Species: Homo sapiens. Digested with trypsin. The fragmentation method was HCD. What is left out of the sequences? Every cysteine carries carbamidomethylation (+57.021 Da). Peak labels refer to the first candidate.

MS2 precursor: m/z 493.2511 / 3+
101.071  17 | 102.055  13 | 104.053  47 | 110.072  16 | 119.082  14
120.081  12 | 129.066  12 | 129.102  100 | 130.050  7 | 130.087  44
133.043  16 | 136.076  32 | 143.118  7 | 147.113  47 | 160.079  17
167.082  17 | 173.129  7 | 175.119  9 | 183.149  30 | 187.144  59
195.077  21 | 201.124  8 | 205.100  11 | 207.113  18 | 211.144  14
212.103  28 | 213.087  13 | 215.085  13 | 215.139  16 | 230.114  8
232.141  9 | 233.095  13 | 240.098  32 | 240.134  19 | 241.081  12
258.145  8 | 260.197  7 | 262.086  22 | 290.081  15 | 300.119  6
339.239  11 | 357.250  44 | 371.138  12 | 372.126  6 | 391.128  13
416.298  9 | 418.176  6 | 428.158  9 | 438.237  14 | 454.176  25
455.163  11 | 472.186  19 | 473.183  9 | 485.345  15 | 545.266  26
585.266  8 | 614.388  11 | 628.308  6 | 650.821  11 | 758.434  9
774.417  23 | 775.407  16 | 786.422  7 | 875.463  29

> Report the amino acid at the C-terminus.
K, that is, lysine.

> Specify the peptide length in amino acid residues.
Residues: 12.

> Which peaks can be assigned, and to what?
147.113 = y1 +K | 260.197 = y2 +I | 357.250 = y3 +P | 485.345 = y4 +K | 614.388 = y5 +E | 774.417 = y6 +C | 875.463 = y7 +T | 438.237 = y7++ | 129.102 = y1-H2O | 130.087 = y1-NH3 | 339.239 = y3-H2O | 240.098 = b2-H2O | 241.081 = b2-NH3 | 371.138 = b3-H2O | 372.126 = b3-NH3 | 472.186 = b4-H2O | 585.266 = b5-H2O | 101.071 = a1 | 230.114 = a2 | 391.128 = int(TCE) | 418.176 = int(CEK) | 102.055 = imm. E | 104.053 = imm. M | 133.043 = imm. C(cam)

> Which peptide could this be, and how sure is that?
QEMTLTCEKPIK (prob. 0.99)

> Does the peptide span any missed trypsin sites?
No.

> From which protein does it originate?
Multimerin-1 (MMRN1, Q13201), residues 468 to 479.

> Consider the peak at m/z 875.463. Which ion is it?
The annotation at m/z 875.463 is y7, which stands for the last 7 residues (TCEKPIK), charge 1+.

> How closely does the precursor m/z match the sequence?
Expected m/z 493.2512; deviation -0.1 ppm.